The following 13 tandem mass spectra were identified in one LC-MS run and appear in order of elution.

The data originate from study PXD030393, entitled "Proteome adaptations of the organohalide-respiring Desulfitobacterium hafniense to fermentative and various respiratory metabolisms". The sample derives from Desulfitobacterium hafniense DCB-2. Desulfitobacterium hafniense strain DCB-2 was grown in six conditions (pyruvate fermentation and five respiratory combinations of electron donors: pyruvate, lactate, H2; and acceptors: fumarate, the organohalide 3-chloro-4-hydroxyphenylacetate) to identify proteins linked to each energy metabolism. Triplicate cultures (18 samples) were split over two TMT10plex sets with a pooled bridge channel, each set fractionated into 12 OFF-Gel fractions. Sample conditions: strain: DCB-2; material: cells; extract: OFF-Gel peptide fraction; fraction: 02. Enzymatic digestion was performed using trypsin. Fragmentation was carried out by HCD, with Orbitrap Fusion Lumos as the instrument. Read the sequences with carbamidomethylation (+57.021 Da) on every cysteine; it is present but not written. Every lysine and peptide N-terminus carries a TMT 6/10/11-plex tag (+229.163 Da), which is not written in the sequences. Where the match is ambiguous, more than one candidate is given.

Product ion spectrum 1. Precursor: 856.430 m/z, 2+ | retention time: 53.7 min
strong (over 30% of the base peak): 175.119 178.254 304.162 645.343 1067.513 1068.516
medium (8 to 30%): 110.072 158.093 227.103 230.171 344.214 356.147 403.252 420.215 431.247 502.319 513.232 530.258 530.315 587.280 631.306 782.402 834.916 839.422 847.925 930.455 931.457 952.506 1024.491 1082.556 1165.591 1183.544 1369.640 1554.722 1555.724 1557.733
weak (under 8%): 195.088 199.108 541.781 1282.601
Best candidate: NSVDHGIETPEER
Reliability: 99%
Source protein: Chemotaxis protein CheA (Dhaf_4155, B8FTS1)
Position in protein: 459-471
Organism: Desulfitobacterium hafniense
Peak assignments: 175.119 = y1 +R, 304.162 = y2 +E, 530.258 = y4 +PE, 631.306 = y5 +T, 930.455 = y8 +GIE, 1067.513 = y9 +H, 344.214 = b1 +N, 431.247 = b2 +S, 530.315 = b3 +V, 645.343 = b4 +D, 782.402 = b5 +H, 839.422 = b6 +G, 420.215 = b6^2, 952.506 = b7 +I, 158.093 = y1-NH3, 513.232 = y4-NH3, 403.252 = a2, 502.319 = a3, 195.088 = internal HG, 199.108 = internal TP, 227.103 = internal PE, 356.147 = internal PEE, 110.072 = H immonium, 230.171 = tag ion

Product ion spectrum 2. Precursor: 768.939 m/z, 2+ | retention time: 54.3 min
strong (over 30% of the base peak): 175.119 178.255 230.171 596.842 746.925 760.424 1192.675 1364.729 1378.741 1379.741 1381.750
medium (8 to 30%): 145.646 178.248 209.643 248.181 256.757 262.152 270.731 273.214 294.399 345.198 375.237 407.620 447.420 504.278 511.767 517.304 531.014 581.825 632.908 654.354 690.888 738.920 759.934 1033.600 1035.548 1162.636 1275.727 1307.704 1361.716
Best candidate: DTTKEELSR
Reliability: 98%
Source protein: ABC transporter related (Dhaf_2258, B8FSS8)
Position in protein: 227-235
Organism: Desulfitobacterium hafniense
Peak assignments: 175.119 = y1 +R, 262.152 = y2 +S, 375.237 = y3 +L, 504.278 = y4 +E, 1192.675 = y8, 596.842 = y8^2, 345.198 = b1 +D, 1033.600 = b5, 517.304 = b5^2, 1162.636 = b6 +E, 581.825 = b6^2, 1275.727 = b7 +L, 759.934 = precursor-H2O^2, 760.424 = precursor-NH3^2, 230.171 = tag ion

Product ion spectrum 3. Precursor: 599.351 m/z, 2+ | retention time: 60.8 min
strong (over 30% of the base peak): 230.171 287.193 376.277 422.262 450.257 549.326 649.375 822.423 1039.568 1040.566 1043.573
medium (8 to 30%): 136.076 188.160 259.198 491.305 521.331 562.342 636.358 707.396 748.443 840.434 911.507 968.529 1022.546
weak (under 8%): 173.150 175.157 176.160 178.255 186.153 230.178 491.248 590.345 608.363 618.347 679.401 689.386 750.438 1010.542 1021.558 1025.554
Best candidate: GYVSADK
Reliability: 99%
Source protein: DNA-directed RNA polymerase subunit alpha (rpoA, B8G1Z4)
Position in protein: 147-153
Organism: Desulfitobacterium hafniense
Peak assignments: 376.277 = y1 +K, 491.305 = y2 +D, 562.342 = y3 +A, 649.375 = y4 +S, 748.443 = y5 +V, 911.507 = y6 +Y, 287.193 = b1 +G, 450.257 = b2 +Y, 549.326 = b3 +V, 636.358 = b4 +S, 707.396 = b5 +A, 822.423 = b6 +D, 618.347 = b4-H2O, 689.386 = b5-H2O, 259.198 = a1, 422.262 = a2, 521.331 = a3, 608.363 = a4, 679.401 = a5, 590.345 = precursor-H2O^2, 136.076 = Y immonium, 230.171 = tag ion

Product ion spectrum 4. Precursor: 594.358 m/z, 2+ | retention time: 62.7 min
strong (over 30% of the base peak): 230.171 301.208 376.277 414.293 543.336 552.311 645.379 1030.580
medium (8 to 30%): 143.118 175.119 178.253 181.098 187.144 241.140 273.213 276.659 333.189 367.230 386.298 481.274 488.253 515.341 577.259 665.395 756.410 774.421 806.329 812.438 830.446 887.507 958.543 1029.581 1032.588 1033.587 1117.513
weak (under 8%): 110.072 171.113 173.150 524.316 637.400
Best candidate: AIEPGDK
Reliability: 98%
Source protein: Diguanylate cyclase (Dhaf_1716, B8FPU8)
Position in protein: 264-270
Organism: Desulfitobacterium hafniense
Peak assignments: 376.277 = y1 +K, 645.379 = y4 +PGD, 774.421 = y5 +E, 887.507 = y6 +I, 301.208 = b1 +A, 414.293 = b2 +I, 543.336 = b3 +E, 812.438 = b6 +PGD, 756.410 = y5-H2O, 273.213 = a1, 386.298 = a2, 515.341 = a3, 230.171 = tag ion

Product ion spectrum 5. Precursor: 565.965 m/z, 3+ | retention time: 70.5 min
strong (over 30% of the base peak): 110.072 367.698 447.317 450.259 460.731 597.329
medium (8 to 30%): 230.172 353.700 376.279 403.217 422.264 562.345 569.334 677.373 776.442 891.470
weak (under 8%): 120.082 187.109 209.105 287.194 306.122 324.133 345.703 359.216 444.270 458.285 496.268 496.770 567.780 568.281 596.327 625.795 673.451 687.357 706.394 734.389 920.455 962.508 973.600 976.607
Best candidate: GYFHADVDDAK
Reliability: 99%
Source protein: Valine--tRNA ligase (valS, B8FVG4)
Position in protein: 28-38
Organism: Desulfitobacterium hafniense
Peak assignments: 376.279 = y1 +K, 447.317 = y2 +A, 562.345 = y3 +D, 677.373 = y4 +D, 776.442 = y5 +V, 891.470 = y6 +D, 962.508 = y7 +A, 287.194 = b1 +G, 450.259 = b2 +Y, 597.329 = b3 +F, 734.389 = b4 +H, 367.698 = b4^2, 403.217 = b5^2 +A, 920.455 = b6 +D, 460.731 = b6^2, 567.780 = b8^2 +VD, 422.264 = a2, 569.334 = a3, 706.394 = a4, 209.105 = internal HA, 324.133 = internal HAD, 110.072 = H immonium, 120.082 = F immonium, 230.172 = tag ion, 568.281 = b8^2+i

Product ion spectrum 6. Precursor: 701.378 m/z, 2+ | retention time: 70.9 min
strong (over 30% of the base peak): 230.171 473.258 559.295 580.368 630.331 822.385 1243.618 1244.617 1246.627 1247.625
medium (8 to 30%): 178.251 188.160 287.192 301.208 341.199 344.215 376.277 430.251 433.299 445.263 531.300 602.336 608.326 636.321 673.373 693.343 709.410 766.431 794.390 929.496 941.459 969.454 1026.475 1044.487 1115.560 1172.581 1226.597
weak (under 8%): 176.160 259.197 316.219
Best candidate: GGEYGEFGK
Reliability: 99%
Source protein: NADH dehydrogenase (Quinone) (Dhaf_4285, B8FUM0)
Position in protein: 486-494
Organism: Desulfitobacterium hafniense
Peak assignments: 376.277 = y1 +K, 433.299 = y2 +G, 580.368 = y3 +F, 709.410 = y4 +E, 766.431 = y5 +G, 929.496 = y6 +Y, 1115.560 = y8 +GE, 287.192 = b1 +G, 344.215 = b2 +G, 473.258 = b3 +E, 636.321 = b4 +Y, 693.343 = b5 +G, 822.385 = b6 +E, 969.454 = b7 +F, 1026.475 = b8 +G, 259.197 = a1, 316.219 = a2, 445.263 = a3, 608.326 = a4, 794.390 = a6, 941.459 = a7, 230.171 = tag ion

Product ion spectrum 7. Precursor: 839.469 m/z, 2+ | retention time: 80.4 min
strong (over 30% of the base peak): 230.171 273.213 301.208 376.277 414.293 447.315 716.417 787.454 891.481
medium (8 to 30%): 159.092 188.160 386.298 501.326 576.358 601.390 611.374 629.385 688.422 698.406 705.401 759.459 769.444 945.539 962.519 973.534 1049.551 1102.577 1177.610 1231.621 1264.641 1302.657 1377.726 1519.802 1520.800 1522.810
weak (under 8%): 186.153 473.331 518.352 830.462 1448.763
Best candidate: ALSQSAWEEAK
Reliability: 99%
Source protein: Metal-dependent carboxypeptidase (Dhaf_2889, B8FXJ3)
Position in protein: 112-122
Organism: Desulfitobacterium hafniense
Peak assignments: 376.277 = y1 +K, 447.315 = y2 +A, 576.358 = y3 +E, 705.401 = y4 +E, 891.481 = y5 +W, 962.519 = y6 +A, 1049.551 = y7 +S, 1177.610 = y8 +Q, 1264.641 = y9 +S, 1377.726 = y10 +L, 301.208 = b1 +A, 414.293 = b2 +L, 501.326 = b3 +S, 629.385 = b4 +Q, 716.417 = b5 +S, 787.454 = b6 +A, 973.534 = b7 +W, 1102.577 = b8 +E, 1231.621 = b9 +E, 1302.657 = b10 +A, 611.374 = b4-H2O, 698.406 = b5-H2O, 769.444 = b6-H2O, 273.213 = a1, 386.298 = a2, 473.331 = a3, 601.390 = a4, 688.422 = a5, 759.459 = a6, 945.539 = a7, 830.462 = precursor-H2O^2, 159.092 = W immonium, 230.171 = tag ion

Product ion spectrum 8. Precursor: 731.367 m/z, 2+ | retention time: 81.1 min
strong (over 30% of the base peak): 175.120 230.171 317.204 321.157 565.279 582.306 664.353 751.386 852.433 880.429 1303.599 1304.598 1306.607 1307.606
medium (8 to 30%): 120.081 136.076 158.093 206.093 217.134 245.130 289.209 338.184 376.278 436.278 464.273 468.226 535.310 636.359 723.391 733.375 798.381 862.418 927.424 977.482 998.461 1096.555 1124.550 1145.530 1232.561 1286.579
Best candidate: SFAESEPFYR
Reliability: 99%
Source protein: Transcriptional regulator, Crp/Fnr family (Dhaf_1507, B8FP34)
Position in protein: 123-132
Organism: Desulfitobacterium hafniense
Peak assignments: 175.120 = y1 +R, 338.184 = y2 +Y, 582.306 = y4 +PF, 798.381 = y6 +SE, 927.424 = y7 +E, 998.461 = y8 +A, 1145.530 = y9 +F, 317.204 = b1 +S, 464.273 = b2 +F, 535.310 = b3 +A, 664.353 = b4 +E, 751.386 = b5 +S, 880.429 = b6 +E, 977.482 = b7 +P, 1124.550 = b8 +F, 158.093 = y1-NH3, 321.157 = y2-NH3, 468.226 = y3-NH3, 565.279 = y4-NH3, 733.375 = b5-H2O, 862.418 = b6-H2O, 289.209 = a1, 436.278 = a2, 636.359 = a4, 723.391 = a5, 852.433 = a6, 1096.555 = a8, 217.134 = internal PF-CO, 245.130 = internal PF, 120.081 = F immonium, 136.076 = Y immonium, 230.171 = tag ion

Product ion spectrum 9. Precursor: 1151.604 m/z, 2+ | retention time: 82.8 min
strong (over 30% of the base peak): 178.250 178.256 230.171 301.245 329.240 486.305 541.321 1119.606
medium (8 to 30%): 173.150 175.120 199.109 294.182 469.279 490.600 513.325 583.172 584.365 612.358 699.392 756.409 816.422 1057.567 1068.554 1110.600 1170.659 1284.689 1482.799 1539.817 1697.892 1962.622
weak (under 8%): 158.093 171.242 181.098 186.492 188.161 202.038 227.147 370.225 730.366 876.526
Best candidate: VM(ox)EASGPTNIQLSGGEPTLR
Reliability: 99%
Source protein: Radical SAM domain protein (Dhaf_3141, B8G0A3)
Position in protein: 132-151
Organism: Desulfitobacterium hafniense
Peak assignments: 175.120 = y1 +R, 486.305 = y4 +PTL, 816.422 = y8, 1057.567 = y10 +QL, 1170.659 = y11 +I, 1284.689 = y12 +N, 1482.799 = y14 +PT, 1539.817 = y15 +G, 1697.892 = y17 +AS, 329.240 = b1 +V, 158.093 = y1-NH3, 469.279 = y4-NH3, 541.321 = b3-CH4SO, 612.358 = b4-CH4SO, 699.392 = b5-CH4SO, 756.409 = b6-CH4SO, 1068.554 = b9-CH4SO, 301.245 = a1, 1119.606 = precursor-CH4SO^2, 181.098 = internal PT-H2O, 199.109 = internal PT, 230.171 = tag ion

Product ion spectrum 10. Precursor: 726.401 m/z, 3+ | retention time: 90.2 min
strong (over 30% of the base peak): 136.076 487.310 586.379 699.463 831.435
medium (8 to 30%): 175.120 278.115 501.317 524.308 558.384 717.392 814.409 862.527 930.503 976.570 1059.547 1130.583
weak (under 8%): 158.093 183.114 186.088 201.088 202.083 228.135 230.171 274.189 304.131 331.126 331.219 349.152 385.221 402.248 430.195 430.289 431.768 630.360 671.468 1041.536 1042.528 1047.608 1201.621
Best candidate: TVGVIYNAAEVNSEVQVR
Reliability: 99%
Source protein: ABC transporter substrate-binding protein (Dhaf_2828, B8FXD3)
Position in protein: 182-199
Organism: Desulfitobacterium hafniense
Peak assignments: 175.120 = y1 +R, 274.189 = y2 +V, 402.248 = y3 +Q, 501.317 = y4 +V, 630.360 = y5 +E, 717.392 = y6 +S, 831.435 = y7 +N, 930.503 = y8 +V, 1059.547 = y9 +E, 1130.583 = y10 +A, 1201.621 = y11 +A, 331.219 = b1 +T, 430.289 = b2 +V, 487.310 = b3 +G, 586.379 = b4 +V, 699.463 = b5 +I, 862.527 = b6 +Y, 976.570 = b7 +N, 1047.608 = b8 +A, 158.093 = y1-NH3, 385.221 = y3-NH3, 814.409 = y7-NH3, 1041.536 = y9-H2O, 1042.528 = y9-NH3, 558.384 = a4, 671.468 = a5, 186.088 = internal NA, 201.088 = internal AE, 202.083 = internal NS, 228.135 = internal VQ, 278.115 = internal YN, 331.126 = internal NSE, 349.152 = internal YNA, 430.195 = internal EVNS, 136.076 = Y immonium, 230.171 = tag ion

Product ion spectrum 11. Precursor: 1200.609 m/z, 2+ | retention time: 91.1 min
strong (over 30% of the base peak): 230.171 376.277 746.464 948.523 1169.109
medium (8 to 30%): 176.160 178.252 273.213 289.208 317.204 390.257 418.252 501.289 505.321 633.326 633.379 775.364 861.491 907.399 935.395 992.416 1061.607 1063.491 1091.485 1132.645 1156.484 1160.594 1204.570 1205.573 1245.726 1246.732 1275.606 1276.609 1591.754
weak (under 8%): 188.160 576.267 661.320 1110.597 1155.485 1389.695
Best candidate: STM(ox)CNCGVLAISDLQEK
Reliability: 99%
Source protein: IMP dehydrogenase (Dhaf_3214, B8G1I1)
Position in protein: 456-472
Organism: Desulfitobacterium hafniense
Peak assignments: 376.277 = y1 +K, 505.321 = y2 +E, 633.379 = y3 +Q, 746.464 = y4 +L, 861.491 = y5 +D, 948.523 = y6 +S, 1061.607 = y7 +I, 1132.645 = y8 +A, 1245.726 = y9 +L, 317.204 = b1 +S, 418.252 = b2 +T, 1155.485 = b8, 501.289 = b3-CH4SO, 661.320 = b4-CH4SO, 775.364 = b5-CH4SO, 935.395 = b6-CH4SO, 992.416 = b7-CH4SO, 1091.485 = b8-CH4SO, 1204.570 = b9-CH4SO, 1275.606 = b10-CH4SO, 289.208 = a1, 390.257 = a2, 230.171 = tag ion, 1156.484 = b8+i, 1205.573 = b9-CH4SO+i, 1246.732 = y9+i, 1276.609 = b10-CH4SO+i

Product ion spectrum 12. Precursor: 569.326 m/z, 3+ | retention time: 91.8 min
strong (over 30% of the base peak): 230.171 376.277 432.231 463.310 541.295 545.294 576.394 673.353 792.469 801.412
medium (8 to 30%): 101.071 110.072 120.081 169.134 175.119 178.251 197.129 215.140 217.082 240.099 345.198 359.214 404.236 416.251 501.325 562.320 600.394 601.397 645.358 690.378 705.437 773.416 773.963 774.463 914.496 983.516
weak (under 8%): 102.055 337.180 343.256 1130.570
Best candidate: WEQQLSEISK
Reliability: 99%
Source protein: DNA topoisomerase 3 (topB, B8FZ29)
Position in protein: 564-573
Organism: Desulfitobacterium hafniense
Peak assignments: 376.277 = y1 +K, 463.310 = y2 +S, 576.394 = y3 +I, 705.437 = y4 +E, 792.469 = y5 +S, 416.251 = b1 +W, 545.294 = b2 +E, 673.353 = b3 +Q, 801.412 = b4 +Q, 914.496 = b5 +L, 1130.570 = b7 +SE, 774.463 = y5-H2O, 983.516 = b6-H2O, 645.358 = a3, 773.416 = a4, 217.082 = internal SE, 101.071 = Q immonium, 102.055 = E immonium, 230.171 = tag ion

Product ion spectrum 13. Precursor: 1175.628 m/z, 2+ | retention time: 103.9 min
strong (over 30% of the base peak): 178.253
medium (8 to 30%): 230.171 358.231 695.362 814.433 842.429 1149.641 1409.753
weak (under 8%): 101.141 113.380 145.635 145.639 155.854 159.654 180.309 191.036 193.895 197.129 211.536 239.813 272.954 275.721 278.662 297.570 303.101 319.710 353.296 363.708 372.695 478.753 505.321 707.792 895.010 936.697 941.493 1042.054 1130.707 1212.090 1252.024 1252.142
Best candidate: QYSSFVPYPVYVGEEK
Reliability: 90%
Source protein: Chaperone protein HtpG (htpG, Q24VT7)
Position in protein: 199-214
Organism: Desulfitobacterium hafniense
Peak assignments: 505.321 = y2 +EK, 1149.641 = y8, 1409.753 = y10 +PY, 358.231 = b1 +Q, 695.362 = b4 +YSS, 842.429 = b5 +F, 941.493 = b6 +V, 814.433 = a5, 230.171 = tag ion